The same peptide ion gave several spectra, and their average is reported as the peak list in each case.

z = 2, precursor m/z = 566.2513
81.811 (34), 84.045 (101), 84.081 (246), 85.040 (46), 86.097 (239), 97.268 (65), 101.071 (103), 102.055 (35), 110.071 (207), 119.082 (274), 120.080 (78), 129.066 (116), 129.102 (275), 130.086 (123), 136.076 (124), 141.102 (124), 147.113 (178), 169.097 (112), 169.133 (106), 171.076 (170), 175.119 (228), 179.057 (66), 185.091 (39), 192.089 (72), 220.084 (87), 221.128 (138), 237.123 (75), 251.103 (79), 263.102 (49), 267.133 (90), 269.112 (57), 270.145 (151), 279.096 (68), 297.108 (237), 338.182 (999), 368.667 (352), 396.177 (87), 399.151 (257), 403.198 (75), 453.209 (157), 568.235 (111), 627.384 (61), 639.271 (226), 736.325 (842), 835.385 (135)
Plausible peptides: {"TY[+31.9898]VPADDYR": 0.99}
Mods: dioxidation on Y2
Intensity explained: 53%
Cleavages seen: 7 of 8
From protein: Pyruvate dehydrogenase E1 component (aceE, P0AFG8)
Residues: 814-822
Taxon: Escherichia coli
Order not fixed by the main ion series: T1-Y2
Annotated peaks:
imm Y: 136.076
PA-CO internal: 141.102
PA internal: 169.097
y(1): 175.119
a(2): 269.112
b(2)-H2O: 279.096
b(2): 297.108
y(2): 338.182
y(6)²⁺: 368.667
b(3): 396.177
PADD internal: 399.151
y(3): 453.209
y(4): 568.235
y(5): 639.271
y(6): 736.325

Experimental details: The sample material stems from Escherichia coli. The technique used to fragment the peptides was HCD.